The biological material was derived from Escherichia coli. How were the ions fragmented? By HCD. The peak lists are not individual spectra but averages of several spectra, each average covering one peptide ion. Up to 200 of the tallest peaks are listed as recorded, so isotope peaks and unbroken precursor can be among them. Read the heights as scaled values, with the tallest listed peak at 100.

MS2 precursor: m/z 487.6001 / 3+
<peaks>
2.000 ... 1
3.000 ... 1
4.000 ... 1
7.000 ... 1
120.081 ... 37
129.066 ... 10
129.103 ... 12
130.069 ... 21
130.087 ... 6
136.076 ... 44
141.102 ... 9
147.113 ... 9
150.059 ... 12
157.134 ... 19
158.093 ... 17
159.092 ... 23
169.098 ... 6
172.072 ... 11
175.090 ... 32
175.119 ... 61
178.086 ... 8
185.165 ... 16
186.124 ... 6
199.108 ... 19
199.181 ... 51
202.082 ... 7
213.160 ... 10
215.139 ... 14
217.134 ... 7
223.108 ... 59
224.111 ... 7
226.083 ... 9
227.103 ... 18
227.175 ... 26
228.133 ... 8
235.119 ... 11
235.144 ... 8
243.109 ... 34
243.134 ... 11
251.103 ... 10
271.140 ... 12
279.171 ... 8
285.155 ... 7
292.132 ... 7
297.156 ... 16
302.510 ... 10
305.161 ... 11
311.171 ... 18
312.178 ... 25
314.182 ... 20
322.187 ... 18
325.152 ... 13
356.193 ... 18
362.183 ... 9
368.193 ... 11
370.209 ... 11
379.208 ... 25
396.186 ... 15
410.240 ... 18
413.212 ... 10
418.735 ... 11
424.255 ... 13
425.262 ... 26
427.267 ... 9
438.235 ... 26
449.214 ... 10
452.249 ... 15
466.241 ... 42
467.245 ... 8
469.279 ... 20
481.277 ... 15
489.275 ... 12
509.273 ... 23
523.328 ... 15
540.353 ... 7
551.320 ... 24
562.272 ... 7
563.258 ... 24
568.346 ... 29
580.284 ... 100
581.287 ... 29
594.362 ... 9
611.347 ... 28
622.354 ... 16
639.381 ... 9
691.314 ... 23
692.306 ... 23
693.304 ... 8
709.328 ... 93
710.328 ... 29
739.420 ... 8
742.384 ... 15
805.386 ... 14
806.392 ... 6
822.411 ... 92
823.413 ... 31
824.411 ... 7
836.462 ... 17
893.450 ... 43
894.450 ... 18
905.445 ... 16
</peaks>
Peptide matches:
1. ILAGNVALENSGFR (0.99)
Mods: none | Molecular formula: C64H105N19O20 | Source protein: Catalase-peroxidase (katG, P13029) | Protein positions: 164-177 | Organism: Escherichia coli | Residues the ladder does not order: A3-N5
Ion assignments: immonium F at 120.081 | int AG at 129.066 | y1-NH3+ at 158.093 | int GN at 172.072 | y1+ at 175.119 | a2+ at 199.181 | int NS at 202.082 | int LE-CO at 215.139 | b2+ at 227.175 | int AGN at 243.109 | int LE at 243.134 | int GNV at 271.140 | int NVA at 285.155 | int SGF at 292.132 | y2-NH3+ at 305.161 | y2+ at 322.187 | int LAGN at 356.193 | y3-NH3+ at 362.183 | y3+ at 379.208 | y4-NH3+ at 449.214 | b5-NH3+ at 452.249 | y4+ at 466.241 | y4+ isotope at 467.245 | b5+ at 469.279 | a6+ at 540.353 | b6-NH3+ at 551.320 | y5-H2O+ at 562.272 | y5-NH3+ at 563.258 | b6+ at 568.346 | y5+ at 580.284 | y5+ isotope at 581.287 | b7-NH3+ at 622.354 | b7+ at 639.381 | y6-H2O+ at 691.314 | y6-NH3+ at 692.306 | y6-NH3+ isotope at 693.304 | y6+ at 709.328 | y6+ isotope at 710.328 | y7-NH3+ at 805.386 | y7-NH3+ isotope at 806.392 | y7+ at 822.411 | y7+ isotope at 823.413 | y7+ 2nd isotope at 824.411 | y8+ at 893.450 | y8+ isotope at 894.450